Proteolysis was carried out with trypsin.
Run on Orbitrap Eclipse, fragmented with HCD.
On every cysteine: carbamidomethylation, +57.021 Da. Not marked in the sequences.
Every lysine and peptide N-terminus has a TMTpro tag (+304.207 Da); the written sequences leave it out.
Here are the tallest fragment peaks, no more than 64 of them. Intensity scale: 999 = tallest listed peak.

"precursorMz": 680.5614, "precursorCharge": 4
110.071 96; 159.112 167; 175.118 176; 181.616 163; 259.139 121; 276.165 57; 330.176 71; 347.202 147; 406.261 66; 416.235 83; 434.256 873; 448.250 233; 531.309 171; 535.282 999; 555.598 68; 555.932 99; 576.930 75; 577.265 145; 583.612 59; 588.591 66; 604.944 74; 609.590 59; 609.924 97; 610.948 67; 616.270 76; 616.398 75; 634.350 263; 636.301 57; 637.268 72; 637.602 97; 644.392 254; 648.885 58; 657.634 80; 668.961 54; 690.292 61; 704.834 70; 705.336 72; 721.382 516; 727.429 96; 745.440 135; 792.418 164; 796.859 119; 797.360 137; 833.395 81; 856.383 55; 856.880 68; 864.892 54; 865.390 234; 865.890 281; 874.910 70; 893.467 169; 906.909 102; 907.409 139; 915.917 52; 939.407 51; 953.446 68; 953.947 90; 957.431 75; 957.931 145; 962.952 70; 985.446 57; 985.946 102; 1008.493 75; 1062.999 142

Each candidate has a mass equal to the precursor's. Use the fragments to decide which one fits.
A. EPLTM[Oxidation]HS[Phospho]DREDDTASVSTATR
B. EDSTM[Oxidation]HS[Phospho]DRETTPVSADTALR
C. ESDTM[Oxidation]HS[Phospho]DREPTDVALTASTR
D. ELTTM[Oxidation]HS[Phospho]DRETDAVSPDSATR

A. The counts of b and y ions that match are 17 for A, 2 for B, 4 for C and 4 for D.

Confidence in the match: 99%
Annotation:
  110.071 immonium H
  175.118 y1+
  259.139 y2-NH3+
  276.165 y2+
  330.176 y3-NH3+
  347.202 y3+
  406.261 a1+
  434.256 b1+
  448.250 y4+
  531.309 b2+
  535.282 y5+
  609.590 b12+++
  609.924 y16+++
  616.398 a3+
  634.350 y6+
  644.392 b3+
  704.834 y13++
  705.336 y13++ 13C
  721.382 y7+
  727.429 b4-H2O+
  745.440 b4+
  792.418 y8+
  796.859 y15-H3PO4++
  797.360 y15-H3PO4++ 13C
  864.892 b12-H3PO4++
  865.390 y16-H3PO4++
  865.890 y16-H3PO4++ 13C
  893.467 y9+
  1008.493 y10+